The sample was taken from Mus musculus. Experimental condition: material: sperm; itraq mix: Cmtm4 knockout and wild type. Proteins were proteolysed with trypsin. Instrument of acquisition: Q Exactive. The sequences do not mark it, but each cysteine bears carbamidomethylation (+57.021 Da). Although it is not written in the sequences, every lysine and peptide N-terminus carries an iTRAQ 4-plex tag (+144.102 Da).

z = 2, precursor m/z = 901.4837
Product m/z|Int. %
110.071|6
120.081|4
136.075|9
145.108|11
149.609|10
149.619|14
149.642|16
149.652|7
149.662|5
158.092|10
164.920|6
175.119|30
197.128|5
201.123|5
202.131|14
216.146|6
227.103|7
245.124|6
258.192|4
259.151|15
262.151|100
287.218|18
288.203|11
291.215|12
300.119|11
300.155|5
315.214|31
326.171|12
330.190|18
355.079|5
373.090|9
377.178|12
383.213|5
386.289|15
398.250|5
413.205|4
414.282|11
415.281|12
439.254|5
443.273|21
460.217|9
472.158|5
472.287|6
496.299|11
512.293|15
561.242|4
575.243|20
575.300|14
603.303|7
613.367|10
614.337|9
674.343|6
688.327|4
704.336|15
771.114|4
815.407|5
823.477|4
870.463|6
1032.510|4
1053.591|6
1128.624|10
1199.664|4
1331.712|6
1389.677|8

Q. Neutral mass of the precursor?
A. 1800.953 Da = 2 × (m/z − 1.00728).

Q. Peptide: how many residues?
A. It contains 15 residues.

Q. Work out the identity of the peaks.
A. 175.119 y1 +R, 262.151 y2 +S, 377.178 y3 +N[Deamidated], 1128.624 y10, 1199.664 y11 +A, 259.151 b1 +N, 330.190 b2 +A, 443.273 b3 +L, 603.303 b4 +C, 674.343 b5 +A, 158.092 y1-NH3, 245.124 y2-NH3, 415.281 a3, 326.171 internal PEV, 439.254 internal PEVI, 145.108 intact tag

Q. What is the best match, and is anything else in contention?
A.
- NALCAPEVISLIN[Deamidated]SR, 99%

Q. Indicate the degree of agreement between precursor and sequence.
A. The error is +0.2 ppm, given a calculated m/z of 901.4836.

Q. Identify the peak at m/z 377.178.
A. Identity of m/z 377.178: y3 - the last 3 residues (NSR), charge 1+.